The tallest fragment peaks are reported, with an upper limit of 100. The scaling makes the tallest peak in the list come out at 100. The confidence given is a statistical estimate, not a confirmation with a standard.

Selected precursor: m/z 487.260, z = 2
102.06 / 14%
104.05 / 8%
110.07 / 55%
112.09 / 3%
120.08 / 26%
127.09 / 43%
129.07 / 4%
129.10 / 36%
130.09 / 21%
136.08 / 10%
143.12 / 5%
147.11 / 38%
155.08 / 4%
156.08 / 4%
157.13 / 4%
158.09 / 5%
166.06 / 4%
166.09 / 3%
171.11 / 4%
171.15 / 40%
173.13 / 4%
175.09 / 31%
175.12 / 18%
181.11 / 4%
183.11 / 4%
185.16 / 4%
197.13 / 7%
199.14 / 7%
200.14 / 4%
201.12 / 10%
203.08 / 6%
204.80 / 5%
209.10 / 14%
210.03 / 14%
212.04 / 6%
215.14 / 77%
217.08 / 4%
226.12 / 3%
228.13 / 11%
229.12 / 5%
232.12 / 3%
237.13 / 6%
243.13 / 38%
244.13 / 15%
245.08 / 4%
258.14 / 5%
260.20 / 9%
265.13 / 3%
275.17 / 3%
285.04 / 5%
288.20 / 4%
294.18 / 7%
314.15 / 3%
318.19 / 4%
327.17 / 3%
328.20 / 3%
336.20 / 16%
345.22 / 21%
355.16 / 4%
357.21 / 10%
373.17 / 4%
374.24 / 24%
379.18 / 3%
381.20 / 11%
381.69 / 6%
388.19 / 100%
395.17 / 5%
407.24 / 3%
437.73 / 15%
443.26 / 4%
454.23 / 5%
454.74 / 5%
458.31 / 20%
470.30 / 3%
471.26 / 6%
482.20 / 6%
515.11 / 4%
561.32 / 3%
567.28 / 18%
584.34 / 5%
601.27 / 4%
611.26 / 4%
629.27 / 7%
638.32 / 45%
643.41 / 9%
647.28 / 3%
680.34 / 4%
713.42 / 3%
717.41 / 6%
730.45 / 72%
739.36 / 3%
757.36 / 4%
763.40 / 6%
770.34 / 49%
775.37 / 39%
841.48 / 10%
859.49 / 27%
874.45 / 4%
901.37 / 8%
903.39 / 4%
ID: VVHAGESFK [high, 99%]
Mods: none
Backbone bonds with an ion: 6 of 8
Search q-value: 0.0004
Protein: Titin (TTN, Q8WZ42)
Location: 23481-23489
Cleavage: one end was not made by the enzyme
Residues whose order the peaks leave open: G5-S7
Interpreted peaks: 388.19: y7++; 110.07: imm(H); 638.32: y6; 171.15: a2; 775.37: y7; 147.11: y1; 129.10: y1-H2O; 120.08: imm(F); 130.09: y1-NH3; 567.28: y5; 336.20: b3; 437.73: y8++; 102.06: imm(E); 199.14: b2; 294.18: y2; 395.17: int HAGE; 874.45: y8; 680.34: b7; 318.19: b3-H2O; 379.18: y7-H2O++; 407.24: b4

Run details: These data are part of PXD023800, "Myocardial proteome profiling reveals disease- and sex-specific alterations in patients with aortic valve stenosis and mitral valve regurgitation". Biological source: Homo sapiens. Experimental condition: run type: pooled QC; method: Q Exactive HF-X, label-free data-dependent acquisition, unfractionated. The digest was prepared with trypsin. Fragmented using HCD.